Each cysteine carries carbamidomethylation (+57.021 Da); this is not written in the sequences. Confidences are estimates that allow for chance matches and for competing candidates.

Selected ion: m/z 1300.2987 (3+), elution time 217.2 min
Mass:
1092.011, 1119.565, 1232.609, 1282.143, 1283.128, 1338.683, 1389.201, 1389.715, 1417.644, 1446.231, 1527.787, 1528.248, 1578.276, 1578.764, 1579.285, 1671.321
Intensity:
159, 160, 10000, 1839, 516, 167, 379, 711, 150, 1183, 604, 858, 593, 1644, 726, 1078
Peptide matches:
* SIGDGQGETYNTLVPAIENDRIYASDVNGEVFALDR: 90%
Modified residues: none; Chemical formula: C168H260N46O61; Monoisotopic mass: 3897.8657 Da; Explained intensity: 79%; Backbone bonds with an ion: 10 of 35; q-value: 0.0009; Neutral mass: 3897.874 Da; Residues whose order the peaks leave open: S1-Q6, G7-E8, P15-I17, E18-D26, V27-R36
Peak identities:
1092.011: y19++
1119.565: y10+
1232.609: y22++
1282.143: y23++
1338.683: y24++
1389.201: y25++
1417.644: b14-H2O+
1446.231: y26++
1527.787: y27++
1578.276: y28++
1671.321: y30++

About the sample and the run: Organism(s): Pseudomonas putida KT2440. Conditions of this sample: strain: PaW85 (KT2440 isogenic); material: whole cells; genotype: wild type; medium: M9 glucose + casamino acids; time: mid-log phase. Digest: trypsin. Tandem mass spectra were obtained on LTQ Orbitrap XL.